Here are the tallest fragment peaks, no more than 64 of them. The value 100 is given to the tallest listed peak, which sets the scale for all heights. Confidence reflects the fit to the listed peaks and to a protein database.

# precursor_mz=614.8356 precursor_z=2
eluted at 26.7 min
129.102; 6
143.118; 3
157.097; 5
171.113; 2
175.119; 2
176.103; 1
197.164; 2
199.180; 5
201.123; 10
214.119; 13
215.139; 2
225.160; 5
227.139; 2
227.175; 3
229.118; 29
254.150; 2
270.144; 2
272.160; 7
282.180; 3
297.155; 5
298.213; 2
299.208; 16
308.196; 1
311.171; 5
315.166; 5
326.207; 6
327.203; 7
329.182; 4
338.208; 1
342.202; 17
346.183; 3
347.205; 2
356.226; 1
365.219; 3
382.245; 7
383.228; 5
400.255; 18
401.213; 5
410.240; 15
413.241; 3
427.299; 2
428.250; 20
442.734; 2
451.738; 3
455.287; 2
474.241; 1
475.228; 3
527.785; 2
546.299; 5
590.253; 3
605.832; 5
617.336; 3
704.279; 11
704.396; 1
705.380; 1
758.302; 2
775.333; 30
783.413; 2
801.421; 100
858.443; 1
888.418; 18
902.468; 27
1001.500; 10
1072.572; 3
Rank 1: GVGLTPSAAQTAR [near certain]
Chemical formula: C51H89N17O18
Monoisotopic mass: 1227.6571 Da
Explained intensity: 56%
Species: Homo sapiens
Precursor neutral mass: 1227.657 Da
Marked peaks: 175.119 = y1, 347.205 = y3, 546.299 = y5, 617.336 = y6, 801.421 = y8, 401.213 = y8²⁺, 902.468 = y9, 451.738 = y9²⁺, 1072.572 = y11, 157.097 = b2, 214.119 = b3, 327.203 = b4, 428.250 = b5, 783.413 = y8-H2O, 442.734 = y9-H2O²⁺, 527.785 = y11-H2O²⁺, 410.240 = b5-H2O, 129.102 = a2, 299.208 = a4, 400.255 = a5, 605.832 = parent-H2O²⁺, 143.118 = internal-GL-CO, 171.113 = internal-GL, 215.139 = internal-LT, 254.150 = internal-GLT-H2O, 272.160 = internal-GLT

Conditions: The sample was obtained from Homo sapiens. Fragmentation = HCD.